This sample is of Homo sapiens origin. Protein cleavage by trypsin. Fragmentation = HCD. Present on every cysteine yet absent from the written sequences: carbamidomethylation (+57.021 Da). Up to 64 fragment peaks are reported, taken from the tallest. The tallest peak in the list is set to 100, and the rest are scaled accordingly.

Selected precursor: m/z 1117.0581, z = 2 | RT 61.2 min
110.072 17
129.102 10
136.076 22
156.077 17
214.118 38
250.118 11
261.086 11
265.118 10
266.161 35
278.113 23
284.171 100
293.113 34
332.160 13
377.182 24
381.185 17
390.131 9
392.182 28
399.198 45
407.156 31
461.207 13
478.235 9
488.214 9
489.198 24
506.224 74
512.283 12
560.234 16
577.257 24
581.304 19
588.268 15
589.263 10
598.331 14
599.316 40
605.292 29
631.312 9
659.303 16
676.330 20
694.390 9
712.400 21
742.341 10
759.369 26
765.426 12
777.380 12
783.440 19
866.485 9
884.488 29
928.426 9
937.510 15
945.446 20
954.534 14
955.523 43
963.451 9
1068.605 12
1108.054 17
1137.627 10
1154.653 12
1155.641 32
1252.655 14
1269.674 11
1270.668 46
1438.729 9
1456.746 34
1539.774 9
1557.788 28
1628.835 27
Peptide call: VNYEVATWDSIATALSLN(deam)HK
Match confidence: 99%
Mods: deamidation on N18 | Molecular formula: C100H153N25O33 | Share of listed intensity explained: 83% | Bonds covered: 17 of 19 | Protein match: Glutamyl aminopeptidase (ENPEP, Q07075) | Location: 629-648
Identified fragments:
110.072 17 immonium H
129.102 10 y1-H2O
136.076 22 immonium Y
156.077 17 unknown
214.118 38 b2
250.118 11 int(NY-CO)
261.086 11 unknown
265.118 10 int(YE-CO)
266.161 35 y2-H2O
278.113 23 int(NY)
284.171 100 y2
293.113 34 int(YE)
332.160 13 unknown
377.182 24 b3
381.185 17 unknown
390.131 9 unknown
392.182 28 int(YEV)
399.198 45 y3
407.156 31 int(NYE)
461.207 13 unknown
478.235 9 unknown
488.214 9 b4-H2O
489.198 24 b4-NH3
506.224 74 b4
512.283 12 y4
560.234 16 unknown
577.257 24 unknown
581.304 19 y5-H2O
588.268 15 b5-NH3
589.263 10 unknown
598.331 14 unknown
599.316 40 y5
605.292 29 b5
631.312 9 unknown
659.303 16 b6-NH3
676.330 20 b6
694.390 9 y6-H2O
712.400 21 y6
742.341 10 unknown
759.369 26 b7-H2O
765.426 12 y7-H2O
777.380 12 b7
783.440 19 y7
866.485 9 unknown
884.488 29 y8
928.426 9 unknown
937.510 15 y9-H2O
945.446 20 b8-H2O
954.534 14 unknown
955.523 43 y9
963.451 9 b8
1068.605 12 y10
1108.054 17 prec-H2O++
1137.627 10 y11-H2O
1154.653 12 unknown
1155.641 32 y11
1252.655 14 y12-H2O
1269.674 11 unknown
1270.668 46 y12
1438.729 9 y13-H2O
1456.746 34 y13
1539.774 9 y14-H2O
1557.788 28 y14
1628.835 27 y15